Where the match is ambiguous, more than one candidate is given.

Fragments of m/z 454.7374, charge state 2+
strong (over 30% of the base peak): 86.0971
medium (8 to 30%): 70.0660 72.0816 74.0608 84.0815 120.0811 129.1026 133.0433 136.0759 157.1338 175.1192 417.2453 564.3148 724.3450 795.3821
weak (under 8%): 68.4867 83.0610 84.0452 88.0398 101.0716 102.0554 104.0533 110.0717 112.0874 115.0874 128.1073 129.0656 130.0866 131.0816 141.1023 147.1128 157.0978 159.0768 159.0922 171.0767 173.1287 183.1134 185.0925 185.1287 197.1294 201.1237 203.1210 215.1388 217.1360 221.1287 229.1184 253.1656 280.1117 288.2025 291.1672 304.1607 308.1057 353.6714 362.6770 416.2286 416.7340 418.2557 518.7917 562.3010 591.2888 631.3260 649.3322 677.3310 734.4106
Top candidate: LAC[+57.0215]FIER
Confidence: high, 99%
Mods: carbamidomethylation on C3
Molecular formula: C40H65N11O11S
Intensity explained: 55%
Bonds covered: 6 of 6
Measured neutral mass: 907.460 Da
Order not fixed by the main ion series: none
Labelled peaks: 86.0971 immonium L/I; 157.1338 a2; 724.3450 y5; 175.1192 y1; 564.3148 y4; 133.0433 immonium C(cam); 120.0811 immonium F; 795.3821 y6; 417.2453 y3; 185.1287 b2; 84.0452 immonium E-H2O; 102.0554 immonium E; 304.1607 y2; 280.1117 int. C[+57.0215]F-CO; 362.6770 y5²⁺; 308.1057 int. C[+57.0215]F; 112.0874 immonium R-NH3; 353.6714 y5-H2O²⁺

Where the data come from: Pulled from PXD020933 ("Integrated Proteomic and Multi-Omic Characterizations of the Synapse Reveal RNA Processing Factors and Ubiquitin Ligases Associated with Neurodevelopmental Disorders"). Species in the dataset: Homo sapiens and Mus musculus. The study maps the composition of the excitatory synapse by proteomics of postsynaptic density (PSD) preparations from human iPSC-derived induced neurons and third-trimester fetal human cortex. It also maps the interactors of the neurodevelopmental disorder proteins CUL3 and DDX3X by immunoprecipitation from adult mouse cortex, with IgG as control. Recorded for this sample: strain: hiPSC-derived induced neurons; material: induced neurons; time: 3 weeks; extract: postsynaptic density fraction. The protein sample was treated with trypsin for digestion. Mass spectrometer Q Exactive, fragmentation HCD.